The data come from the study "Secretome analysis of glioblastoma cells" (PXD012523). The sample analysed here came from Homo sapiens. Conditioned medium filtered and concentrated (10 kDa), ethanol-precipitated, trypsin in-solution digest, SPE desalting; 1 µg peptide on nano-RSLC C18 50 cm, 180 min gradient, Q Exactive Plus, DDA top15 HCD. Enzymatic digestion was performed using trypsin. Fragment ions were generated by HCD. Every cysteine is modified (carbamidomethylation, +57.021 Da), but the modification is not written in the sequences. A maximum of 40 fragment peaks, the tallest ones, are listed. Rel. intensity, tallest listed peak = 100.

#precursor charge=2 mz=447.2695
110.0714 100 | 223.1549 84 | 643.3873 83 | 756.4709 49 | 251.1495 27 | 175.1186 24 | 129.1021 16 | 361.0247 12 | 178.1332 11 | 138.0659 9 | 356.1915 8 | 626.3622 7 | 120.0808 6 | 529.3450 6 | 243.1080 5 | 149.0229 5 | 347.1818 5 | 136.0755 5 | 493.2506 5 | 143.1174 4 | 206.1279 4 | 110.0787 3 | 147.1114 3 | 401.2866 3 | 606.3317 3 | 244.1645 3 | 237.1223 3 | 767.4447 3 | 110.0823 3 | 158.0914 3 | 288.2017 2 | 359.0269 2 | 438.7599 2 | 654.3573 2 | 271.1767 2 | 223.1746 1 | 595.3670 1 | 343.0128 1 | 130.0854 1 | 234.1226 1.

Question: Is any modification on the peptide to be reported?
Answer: No, nothing to report.

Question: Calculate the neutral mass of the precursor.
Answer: Subtract 1.00728 from the m/z and multiply the result by 2: 892.524 Da.

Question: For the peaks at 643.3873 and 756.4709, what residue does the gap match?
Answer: Gap of 113.0836 observed, consistent with residue mass 113.0841 for leucine or isoleucine (L/I).

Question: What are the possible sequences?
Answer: HINQLLR
Probability correct: 0.90
Other possibilities: HLNQLIR (0.10)
Leucine and isoleucine cannot be told apart here.

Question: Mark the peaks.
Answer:
110.0714 imm H
158.0914 y1-NH3+
175.1186 y1+
223.1549 a2+
243.1080 int NQ
251.1495 b2+
271.1767 y2-NH3+
288.2017 y2+
347.1818 b3-H2O+
356.1915 int INQ
401.2866 y3+
438.7599 parent-NH3++
493.2506 b4+
529.3450 y4+
606.3317 b5+
626.3622 y5-NH3+
643.3873 y5+
756.4709 y6+

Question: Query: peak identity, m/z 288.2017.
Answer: m/z 288.2017 represents y2+, namely the last 2 residues (LR), charge 1+.

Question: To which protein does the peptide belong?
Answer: Glypican-3 (GPC3, P51654), residues 468 to 474; number of other genes with the same peptide: 1.

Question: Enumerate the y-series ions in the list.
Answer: y1, y2, y3, y4, y5 and y6.